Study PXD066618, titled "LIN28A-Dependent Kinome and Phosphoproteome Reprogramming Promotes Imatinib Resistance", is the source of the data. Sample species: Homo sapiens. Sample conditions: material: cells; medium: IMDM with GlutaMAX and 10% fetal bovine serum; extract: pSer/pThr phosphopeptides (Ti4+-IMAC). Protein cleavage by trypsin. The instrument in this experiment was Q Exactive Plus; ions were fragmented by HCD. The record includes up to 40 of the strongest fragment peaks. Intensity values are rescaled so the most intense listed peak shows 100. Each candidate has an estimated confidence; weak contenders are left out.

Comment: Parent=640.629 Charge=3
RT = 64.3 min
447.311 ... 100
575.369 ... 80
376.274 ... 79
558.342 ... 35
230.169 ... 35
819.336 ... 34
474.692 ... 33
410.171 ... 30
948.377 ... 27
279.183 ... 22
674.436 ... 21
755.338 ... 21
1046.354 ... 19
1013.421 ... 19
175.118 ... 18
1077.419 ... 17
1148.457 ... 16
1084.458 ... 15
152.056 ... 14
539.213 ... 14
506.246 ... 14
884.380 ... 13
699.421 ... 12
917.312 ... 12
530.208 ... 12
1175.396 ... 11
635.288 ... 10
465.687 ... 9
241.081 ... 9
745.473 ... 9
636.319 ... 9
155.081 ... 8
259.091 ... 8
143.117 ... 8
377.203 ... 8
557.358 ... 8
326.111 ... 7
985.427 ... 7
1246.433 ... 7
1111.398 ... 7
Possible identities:
#1 [+229.1629]-M[+15.9949]EES[+79.9663]DEEAVQAK[+229.1629] | 99%
Mods: a TMT 6/10/11-plex tag on the N-terminus, oxidation on M1, phosphorylation on S4 and a TMT 6/10/11-plex tag on K12
Elemental formula: C70[13C]8H129N16[15N]2O33PS
Explained intensity: 68%
Bond coverage: 10 of 11
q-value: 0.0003
Protein: Lysine-specific demethylase 2A (KDM2A, Q9Y2K7)
Protein positions: 689-700
Species: Homo sapiens
Neutral mass: 1918.865 Da
Explained peaks:
447.311 ... 100 [y2]
575.369 ... 80 [y3]
376.274 ... 79 [y1]
558.342 ... 35 [y3-NH3]
230.169 ... 35 [intact tag]
819.336 ... 34 [b5-H3PO4]
474.692 ... 33 [n/a]
410.171 ... 30 [n/a]
948.377 ... 27 [b6-H3PO4]
279.183 ... 22 [n/a]
674.436 ... 21 [y4]
755.338 ... 21 [n/a]
1046.354 ... 19 [b6]
1013.421 ... 19 [n/a]
175.118 ... 18 [n/a]
1077.419 ... 17 [b7-H3PO4]
1148.457 ... 16 [b8-H3PO4]
1084.458 ... 15 [n/a]
152.056 ... 14 [n/a]
539.213 ... 14 [n/a]
506.246 ... 14 [b2]
884.380 ... 13 [n/a]
699.421 ... 12 [n/a]
917.312 ... 12 [b5]
530.208 ... 12 [n/a]
1175.396 ... 11 [b7]
635.288 ... 10 [b3]
465.687 ... 9 [n/a]
241.081 ... 9 [internal EE-H2O]
745.473 ... 9 [y5]
636.319 ... 9 [n/a]
155.081 ... 8 [n/a]
259.091 ... 8 [internal EE]
143.117 ... 8 [n/a]
377.203 ... 8 [b1]
557.358 ... 8 [y3-H2O]
326.111 ... 7 [n/a]
985.427 ... 7 [n/a]
1246.433 ... 7 [b8]
1111.398 ... 7 [b7-CH4SO]